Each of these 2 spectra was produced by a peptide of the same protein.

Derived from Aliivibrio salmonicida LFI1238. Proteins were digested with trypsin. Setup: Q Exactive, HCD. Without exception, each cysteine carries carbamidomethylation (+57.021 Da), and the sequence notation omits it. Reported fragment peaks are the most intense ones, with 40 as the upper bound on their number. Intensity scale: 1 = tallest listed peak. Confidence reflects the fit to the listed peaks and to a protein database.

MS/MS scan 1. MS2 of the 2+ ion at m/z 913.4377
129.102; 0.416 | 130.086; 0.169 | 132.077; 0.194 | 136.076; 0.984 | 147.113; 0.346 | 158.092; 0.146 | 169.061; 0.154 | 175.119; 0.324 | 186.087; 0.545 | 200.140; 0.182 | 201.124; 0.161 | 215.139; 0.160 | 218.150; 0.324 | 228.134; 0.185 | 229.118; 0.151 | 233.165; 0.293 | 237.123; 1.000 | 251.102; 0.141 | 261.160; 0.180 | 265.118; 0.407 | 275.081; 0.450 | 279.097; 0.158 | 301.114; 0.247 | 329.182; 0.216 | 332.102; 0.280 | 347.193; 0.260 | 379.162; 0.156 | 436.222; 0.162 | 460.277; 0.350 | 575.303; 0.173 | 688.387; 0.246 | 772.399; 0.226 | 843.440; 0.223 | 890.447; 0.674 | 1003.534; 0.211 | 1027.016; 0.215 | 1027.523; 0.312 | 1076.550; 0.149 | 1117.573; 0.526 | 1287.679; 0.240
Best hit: TYNCGINISDLDIEAK (0.99)
What each peak is:
| m/z | ion |
|---|---|
| 129.102 | y1-H2O |
| 130.086 | y1-NH3 |
| 136.076 | Y immonium |
| 147.113 | y1 |
| 200.140 | y2-H2O |
| 201.124 | y2-NH3 |
| 218.150 | y2 |
| 228.134 | int(IN) |
| 229.118 | int(DL) |
| 237.123 | a2 |
| 265.118 | b2 |
| 275.081 | int(NC) |
| 329.182 | y3-H2O |
| 332.102 | int(NCG) |
| 347.193 | y3 |
| 379.162 | b3 |
| 460.277 | y4 |
| 575.303 | y5 |
| 688.387 | y6 |
| 890.447 | y8 |
| 1003.534 | y9 |
| 1117.573 | y10 |
| 1287.679 | y12 |

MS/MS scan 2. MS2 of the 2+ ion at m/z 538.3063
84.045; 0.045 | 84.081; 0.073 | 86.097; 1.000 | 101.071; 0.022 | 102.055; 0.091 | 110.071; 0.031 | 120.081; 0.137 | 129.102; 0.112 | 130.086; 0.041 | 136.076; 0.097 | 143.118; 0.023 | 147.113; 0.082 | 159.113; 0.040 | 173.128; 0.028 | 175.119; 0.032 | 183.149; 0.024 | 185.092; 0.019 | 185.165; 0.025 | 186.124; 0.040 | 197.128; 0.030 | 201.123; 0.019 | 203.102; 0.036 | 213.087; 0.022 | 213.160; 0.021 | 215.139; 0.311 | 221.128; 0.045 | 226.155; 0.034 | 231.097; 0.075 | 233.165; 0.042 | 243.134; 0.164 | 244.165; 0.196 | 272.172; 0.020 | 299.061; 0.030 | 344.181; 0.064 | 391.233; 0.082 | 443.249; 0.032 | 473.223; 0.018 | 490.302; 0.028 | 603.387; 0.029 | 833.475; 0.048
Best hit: IETEIVFPK (0.99)
What each peak is:
| m/z | ion |
|---|---|
| 84.045 | E-H2O immonium |
| 84.081 | K-NH3 immonium |
| 86.097 | L/I immonium |
| 102.055 | E immonium |
| 120.081 | F immonium |
| 129.102 | y1-H2O |
| 130.086 | y1-NH3 |
| 147.113 | y1 |
| 185.165 | int(IV-CO) |
| 203.102 | int(ET-CO) |
| 213.087 | int(ET-H2O) |
| 213.160 | int(IV) |
| 215.139 | a2 |
| 226.155 | y2-H2O |
| 231.097 | int(ET) |
| 243.134 | b2 |
| 244.165 | y2 |
| 344.181 | b3 |
| 391.233 | y3 |
| 443.249 | int(TEIV) |
| 473.223 | b4 |
| 490.302 | y4 |
| 603.387 | y5 |
| 833.475 | y7 |

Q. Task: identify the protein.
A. Exported protein (VSAL_I0884, B6EHZ0).

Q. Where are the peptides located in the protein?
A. IETEIVFPK (34-42), TYNCGINISDLDIEAK (64-79).

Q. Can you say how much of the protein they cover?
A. They cover 18% of the protein, 25 of its 137 residues.